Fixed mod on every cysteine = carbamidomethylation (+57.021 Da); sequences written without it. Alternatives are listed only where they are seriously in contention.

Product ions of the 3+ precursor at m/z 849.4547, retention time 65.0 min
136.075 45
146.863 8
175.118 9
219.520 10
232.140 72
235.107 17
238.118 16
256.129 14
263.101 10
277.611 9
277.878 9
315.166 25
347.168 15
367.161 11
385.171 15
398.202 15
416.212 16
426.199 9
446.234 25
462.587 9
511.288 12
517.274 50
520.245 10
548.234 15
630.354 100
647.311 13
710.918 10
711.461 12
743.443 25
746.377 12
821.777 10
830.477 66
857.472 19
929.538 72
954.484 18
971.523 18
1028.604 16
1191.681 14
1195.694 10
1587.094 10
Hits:
  NSITLTNLNPGTEYVVSIIAVN[+0.9840]GR (prob. 99%)
PTMs: deamidation on N22
Formula: C111H184N30O38
Monoisotopic mass: 2545.3388 Da
Backbone bonds with an ion: 15 of 23
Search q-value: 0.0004
Neutral mass: 2545.342 Da
Order not shown by the fragments: N1-I3, L5-T6, N7-L8, P10-E13
Assigned peaks:
m/z 136.075: immonium Y
m/z 175.118: y1
m/z 232.140: y2
m/z 238.118: internal PGT-H2O
m/z 256.129: internal PGT
m/z 315.166: b3
m/z 347.168: y3
m/z 385.171: internal PGTE
m/z 398.202: b4-H2O
m/z 416.212: b4
m/z 446.234: y4
m/z 511.288: b5-H2O
m/z 517.274: y5
m/z 548.234: internal PGTEY
m/z 630.354: b6
m/z 743.443: y7
m/z 830.477: y8
m/z 857.472: b8
m/z 929.538: y9
m/z 954.484: b9-NH3
m/z 971.523: b9
m/z 1028.604: y10
m/z 1191.681: y11

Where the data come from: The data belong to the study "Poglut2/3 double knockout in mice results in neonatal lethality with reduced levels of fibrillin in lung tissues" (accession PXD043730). organism=Mus musculus. The proteins had been digested by trypsin. The mass spectrometer used was Q Exactive, with HCD as the fragmentation method.